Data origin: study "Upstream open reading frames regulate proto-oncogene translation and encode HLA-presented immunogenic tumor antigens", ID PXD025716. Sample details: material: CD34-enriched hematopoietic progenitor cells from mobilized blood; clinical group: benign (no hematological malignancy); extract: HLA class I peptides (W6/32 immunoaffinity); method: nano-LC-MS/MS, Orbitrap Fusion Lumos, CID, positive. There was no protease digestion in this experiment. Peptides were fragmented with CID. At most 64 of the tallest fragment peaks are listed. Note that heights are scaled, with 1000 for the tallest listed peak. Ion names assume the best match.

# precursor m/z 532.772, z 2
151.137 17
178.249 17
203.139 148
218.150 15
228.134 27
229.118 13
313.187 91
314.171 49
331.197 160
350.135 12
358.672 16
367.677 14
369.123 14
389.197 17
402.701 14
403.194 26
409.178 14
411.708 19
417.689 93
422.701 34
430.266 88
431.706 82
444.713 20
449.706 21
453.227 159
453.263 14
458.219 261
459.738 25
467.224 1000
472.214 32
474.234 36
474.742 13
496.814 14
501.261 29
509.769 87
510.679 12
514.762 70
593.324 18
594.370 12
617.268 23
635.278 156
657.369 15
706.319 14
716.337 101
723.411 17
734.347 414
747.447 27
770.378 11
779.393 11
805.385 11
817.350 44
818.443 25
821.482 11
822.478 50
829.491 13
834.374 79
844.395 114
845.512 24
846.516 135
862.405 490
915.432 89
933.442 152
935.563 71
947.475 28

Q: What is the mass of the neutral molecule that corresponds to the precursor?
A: The neutral mass is 1063.529 Da, from (m/z − 1.00728) × 2.

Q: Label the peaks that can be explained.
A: {"467.224": "b(8) 2+", "862.405": "b(7)", "734.347": "b(6)", "458.219": "b(8)-H2O 2+", "331.197": "y(3)", "635.278": "b(5)", "933.442": "b(8)", "203.139": "y(2)", "844.395": "b(7)-H2O", "716.337": "b(6)-H2O", "313.187": "y(3)-H2O", "915.432": "b(8)-H2O", "430.266": "y(4)", "431.706": "b(7) 2+", "314.171": "y(3)-NH3", "422.701": "b(7)-H2O 2+", "472.214": "b(4)", "228.134": "VQ internal", "459.738": "y(8)-NH3 2+", "617.268": "b(5)-H2O", "593.324": "y(5)", "358.672": "b(6)-H2O 2+", "367.677": "b(6) 2+", "350.135": "DAY internal", "779.393": "y(7)"}

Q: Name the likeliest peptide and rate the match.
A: {"ERDAYVQAL": 0.99}

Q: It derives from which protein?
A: Brefeldin A-inhibited guanine nucleotide-exchange protein 1 (ARFGEF1, Q9Y6D6), residues 995 to 1003 (shared; other genes: 1).

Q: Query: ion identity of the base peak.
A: m/z: 467.224 | Ion: b(8) 2+ | Description: the first 8 residues (ERDAYVQA), charge 2+